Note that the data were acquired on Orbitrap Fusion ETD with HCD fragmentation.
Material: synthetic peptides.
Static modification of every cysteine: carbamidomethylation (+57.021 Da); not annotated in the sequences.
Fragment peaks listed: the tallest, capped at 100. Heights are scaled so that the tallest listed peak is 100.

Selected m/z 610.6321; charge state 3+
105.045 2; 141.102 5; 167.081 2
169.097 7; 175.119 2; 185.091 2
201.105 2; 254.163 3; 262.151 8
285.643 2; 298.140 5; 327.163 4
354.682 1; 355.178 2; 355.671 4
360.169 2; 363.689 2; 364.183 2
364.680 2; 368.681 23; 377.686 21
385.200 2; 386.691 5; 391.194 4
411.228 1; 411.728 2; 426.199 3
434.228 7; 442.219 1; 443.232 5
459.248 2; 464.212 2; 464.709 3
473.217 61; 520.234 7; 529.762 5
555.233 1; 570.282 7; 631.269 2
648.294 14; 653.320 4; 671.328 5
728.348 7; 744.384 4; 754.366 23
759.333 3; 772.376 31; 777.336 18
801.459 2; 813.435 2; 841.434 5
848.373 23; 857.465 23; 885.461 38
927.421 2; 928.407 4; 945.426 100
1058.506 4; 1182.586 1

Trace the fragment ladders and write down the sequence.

The precursor ion (m/z 610.6321, charge 3+) has a neutral mass of 1828.874 Da.

y ladder (C-terminus first), start = water + proton (19.018):
y1 175.119: +156.101 = R
y2 262.151: +87.032 = S
y3 391.194: +129.043 = E
y4 520.234: +129.040 = E
y5 648.294: +128.060 = Q
y6 777.336: +129.042 = E
y7 848.373: +71.037 = A
y8 945.426: +97.053 = P
y9 1058.506: +113.080 = L/I
From the last y ion to the whole peptide (MH+): 771.38 = residues not identified by this step

b ions, from the N-terminus, starting at a proton (1.007):
b2 254.163: +253.156 = a gap consistent with P + R
b3 385.200: +131.037 = M
b4 442.219: +57.019 = G
b5 570.282: +128.063 = Q
b6 671.328: +101.046 = T
b7 772.376: +101.048 = T
b8 885.461: +113.085 = L/I
b? 1182.586: +297.125 = residues not identified by this step

Putting the steps together: [253.156]MGQTTLPAEQEESR. This is not a full sequence. L stands for leucine or isoleucine, which have the same mass.

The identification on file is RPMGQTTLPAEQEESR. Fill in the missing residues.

253.156: RP, 253.154 by calculation
Total: 1828.874 Da calculated, 1828.874 Da from the precursor.

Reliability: firm, 99%
Peak identities: int(PA-CO) at 141.102, int(PA) at 169.097, y_1 at 175.119, b_2 at 254.163, y_2 at 262.151, b_5++ at 285.643, int(PAE) at 298.140, b_6-H2O++ at 327.163, b_7-H2O++ at 377.686, b_3 at 385.200, b_7++ at 386.691, y_3 at 391.194, int(LPAE) at 411.228, int(PAEQ) at 426.199, b_8-H2O++ at 434.228, b_4 at 442.219, b_8++ at 443.232, y_8-H2O++ at 464.212, y_8-NH3++ at 464.709, y_8++ at 473.217, y_4 at 520.234, y_9++ at 529.762, int(PAEQE) at 555.233, b_5 at 570.282, y_5-NH3 at 631.269, y_5 at 648.294, b_6-H2O at 653.320, b_6 at 671.328, a_7 at 744.384, b_7-H2O at 754.366, y_6-H2O at 759.333, b_7 at 772.376, y_6 at 777.336, y_7 at 848.373, a_8 at 857.465, b_8 at 885.461, y_8-H2O at 927.421, y_8-NH3 at 928.407, y_8 at 945.426, y_9 at 1058.506, b_11 at 1182.586